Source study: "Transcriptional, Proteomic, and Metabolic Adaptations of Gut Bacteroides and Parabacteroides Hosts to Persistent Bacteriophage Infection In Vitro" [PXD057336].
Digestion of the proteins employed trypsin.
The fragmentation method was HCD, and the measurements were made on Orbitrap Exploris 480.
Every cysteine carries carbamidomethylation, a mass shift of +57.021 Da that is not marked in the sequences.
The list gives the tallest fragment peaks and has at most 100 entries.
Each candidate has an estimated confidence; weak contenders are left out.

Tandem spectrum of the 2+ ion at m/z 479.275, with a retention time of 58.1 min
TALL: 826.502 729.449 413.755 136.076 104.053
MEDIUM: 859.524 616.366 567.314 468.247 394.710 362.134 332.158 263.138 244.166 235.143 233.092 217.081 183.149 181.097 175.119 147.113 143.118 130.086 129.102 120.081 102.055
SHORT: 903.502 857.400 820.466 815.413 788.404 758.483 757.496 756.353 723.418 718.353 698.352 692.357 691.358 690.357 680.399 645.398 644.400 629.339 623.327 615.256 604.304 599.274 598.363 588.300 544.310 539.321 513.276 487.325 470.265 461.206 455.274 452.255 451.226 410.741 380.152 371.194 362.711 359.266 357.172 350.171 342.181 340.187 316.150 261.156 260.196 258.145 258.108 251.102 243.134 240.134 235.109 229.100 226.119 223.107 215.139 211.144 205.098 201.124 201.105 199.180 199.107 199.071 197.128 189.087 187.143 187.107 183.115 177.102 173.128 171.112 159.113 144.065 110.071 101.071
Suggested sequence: MPIEQVIK
Probability correct: 0.99
Molecular formula: C43H76N10O12S; Calculated mass: 956.5365 Da; Share of listed intensity explained: 53%; Backbone bonds with an ion: 7 of 7; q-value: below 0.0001; Neutral mass: 956.535 Da
Ions assigned:
413.76 → y7++
104.05 → imm(M)
826.50 → y7
729.45 → y6
616.37 → y5
147.11 → y1
129.10 → y1-H2O
567.31 → int(PIEQV)
183.15 → int(PI-CO)
130.09 → y1-NH3
102.06 → imm(E)
468.25 → int(PIEQ)
244.17 → y4++
201.11 → a2
680.40 → int(PIEQVI)
211.14 → int(PI)
260.20 → y2
487.33 → y4
698.35 → b6
215.14 → int(IE-CO)
342.18 → b3
470.27 → p-H2O++
101.07 → imm(Q)
229.10 → b2
359.27 → y3
371.19 → int(IEQ)
258.11 → int(EQ)
340.19 → int(PIE)
598.36 → y5-H2O
243.13 → int(IE)